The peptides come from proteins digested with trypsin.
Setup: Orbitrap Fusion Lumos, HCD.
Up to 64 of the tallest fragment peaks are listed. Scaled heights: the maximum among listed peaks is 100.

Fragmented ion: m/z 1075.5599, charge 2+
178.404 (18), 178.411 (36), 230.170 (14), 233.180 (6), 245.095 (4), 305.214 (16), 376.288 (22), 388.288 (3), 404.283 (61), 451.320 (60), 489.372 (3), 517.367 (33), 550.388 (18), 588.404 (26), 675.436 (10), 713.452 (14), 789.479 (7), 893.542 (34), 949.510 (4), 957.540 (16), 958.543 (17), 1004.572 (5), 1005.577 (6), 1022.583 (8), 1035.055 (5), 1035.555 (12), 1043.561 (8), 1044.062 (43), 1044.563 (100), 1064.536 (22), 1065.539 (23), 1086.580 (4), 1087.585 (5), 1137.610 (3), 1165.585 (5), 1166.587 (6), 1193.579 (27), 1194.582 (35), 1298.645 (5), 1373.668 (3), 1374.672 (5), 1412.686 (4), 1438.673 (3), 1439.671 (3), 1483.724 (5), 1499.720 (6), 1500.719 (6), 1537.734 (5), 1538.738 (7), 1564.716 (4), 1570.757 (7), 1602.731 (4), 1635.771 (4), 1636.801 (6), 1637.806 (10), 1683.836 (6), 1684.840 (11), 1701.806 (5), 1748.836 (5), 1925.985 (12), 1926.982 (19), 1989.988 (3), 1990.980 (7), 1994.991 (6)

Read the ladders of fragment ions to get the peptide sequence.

Precursor neutral mass is 2149.105 Da (m/z 1075.5599, charge state 2+).

Beginning at water plus a proton (19.018), read the y ions from the C-terminus:
y1 451.320: +432.302 = K(+304.21)
y2 550.388: +99.068 = V
y3 713.452: +163.064 = Y
y5 957.540: +244.088 = a gap that may be D + E, or M(+15.99) + P (this step gives no order)
y6 1086.580: +129.040 = E
Gap between the last y ion and the whole peptide (MH+): 1063.53 = a stretch that the mass alone does not identify

In the b series, reading runs from the N-terminus and begins at a proton (1.007):
b1 404.283: +403.276 = V with the terminal +304.21
b2 517.367: +113.084 = L/I
b3 588.404: +71.037 = A
b4 675.436: +87.032 = S
b5 789.479: +114.043 = N
b6 949.510: +160.031 = C(+57.02)
b7 1064.536: +115.026 = D
b8 1193.579: +129.043 = E

So far the sequence reads [TMTpro]-VLASNC[Carbamidomethyl]DE{244.088}YVK[TMTpro], with masses in place of the unread parts. L = Leu or Ile.

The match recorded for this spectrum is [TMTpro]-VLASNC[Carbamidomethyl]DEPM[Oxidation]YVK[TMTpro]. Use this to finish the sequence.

The gap of 244.088 is PM[Oxidation], calculated 244.088.
Calculated mass 2149.104 Da; observed 2149.105 Da.

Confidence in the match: 95%
Ion assignments:
- 451.320: y(1)
- 550.388: y(2)
- 713.452: y(3)
- 957.540: y(5)
- 1086.580: y(6)
- 404.283: b(1)
- 517.367: b(2)
- 588.404: b(3)
- 675.436: b(4)
- 789.479: b(5)
- 949.510: b(6)
- 1064.536: b(7)
- 1193.579: b(8)
- 893.542: y(5)-CH4SO
- 1022.583: y(6)-CH4SO
- 1137.610: y(7)-CH4SO
- 1373.668: b(10)-CH4SO
- 376.288: a(1)
- 489.372: a(2)
- 1165.585: a(8)
- 1043.561: precursor-CH4SO(2+)
- 305.214: whole tag
- 958.543: y(5) iso1
- 1065.539: b(7) iso1
- 1087.585: y(6) iso1
- 1166.587: a(8) iso1
- 1194.582: b(8) iso1
- 1374.672: b(10)-CH4SO iso1